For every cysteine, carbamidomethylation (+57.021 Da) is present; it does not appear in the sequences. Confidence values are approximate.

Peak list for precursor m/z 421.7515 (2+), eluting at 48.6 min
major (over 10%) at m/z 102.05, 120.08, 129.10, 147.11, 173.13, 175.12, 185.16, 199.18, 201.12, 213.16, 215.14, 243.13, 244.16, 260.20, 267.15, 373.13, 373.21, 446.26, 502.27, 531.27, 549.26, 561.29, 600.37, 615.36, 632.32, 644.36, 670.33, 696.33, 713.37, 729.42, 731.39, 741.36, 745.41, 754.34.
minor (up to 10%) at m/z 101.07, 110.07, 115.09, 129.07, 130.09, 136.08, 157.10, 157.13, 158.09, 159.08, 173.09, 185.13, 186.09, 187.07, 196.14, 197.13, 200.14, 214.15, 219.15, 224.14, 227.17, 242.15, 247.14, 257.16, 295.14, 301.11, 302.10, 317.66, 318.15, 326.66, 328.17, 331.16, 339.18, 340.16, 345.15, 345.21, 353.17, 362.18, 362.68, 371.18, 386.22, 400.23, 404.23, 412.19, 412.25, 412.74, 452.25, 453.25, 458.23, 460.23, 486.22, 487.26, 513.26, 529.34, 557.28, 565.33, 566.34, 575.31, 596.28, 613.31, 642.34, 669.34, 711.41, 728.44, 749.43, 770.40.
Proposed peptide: IEAAITPK [fair]; else LEAAITPK [speculative]; else LEAALTPK [speculative]
Mass alone cannot separate the I and L versions.
Measured neutral mass: 841.488 Da
Peak annotations, assuming the first: 102.05 immonium E; 129.10 y1-H2O; 130.09 y1-NH3; 147.11 y1; 215.14 a2; 243.13 b2; 244.16 y2; 345.21 y3; 412.74 p-H2O²⁺; 529.34 y5; 600.37 y6; 711.41 y7-H2O; 729.42 y7

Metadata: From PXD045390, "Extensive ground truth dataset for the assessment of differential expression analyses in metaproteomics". The protease here was trypsin. The mass spectrometer used was Orbitrap Exploris 480, with HCD as the fragmentation method.